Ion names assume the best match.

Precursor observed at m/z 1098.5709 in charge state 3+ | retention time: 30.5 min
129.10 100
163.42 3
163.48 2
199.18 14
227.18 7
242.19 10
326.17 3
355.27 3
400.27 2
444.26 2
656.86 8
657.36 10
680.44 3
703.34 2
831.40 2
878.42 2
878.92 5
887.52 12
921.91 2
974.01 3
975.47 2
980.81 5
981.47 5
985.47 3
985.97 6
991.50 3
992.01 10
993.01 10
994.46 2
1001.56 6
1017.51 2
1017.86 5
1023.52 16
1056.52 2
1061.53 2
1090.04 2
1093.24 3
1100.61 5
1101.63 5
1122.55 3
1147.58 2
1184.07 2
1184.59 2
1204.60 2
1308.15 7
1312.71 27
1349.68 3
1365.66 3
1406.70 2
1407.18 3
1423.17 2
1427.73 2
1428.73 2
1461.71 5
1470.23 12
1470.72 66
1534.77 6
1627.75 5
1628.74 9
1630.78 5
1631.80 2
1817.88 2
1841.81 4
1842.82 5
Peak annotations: no ion series assigned
First choice: unidentified
Precursor neutral mass: 3292.691 Da

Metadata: Sample: Desulfofundulus sp. TPOSR. Experimental condition: strain: TPOSR (DSM 110707); genome: GCF_011393055.1; material: cells; treatment: lactate (20 mM) as electron donor; time: mid-exponential phase. The sample was digested using trypsin. Spectra from Orbitrap Exploris 480, fragmentation method HCD.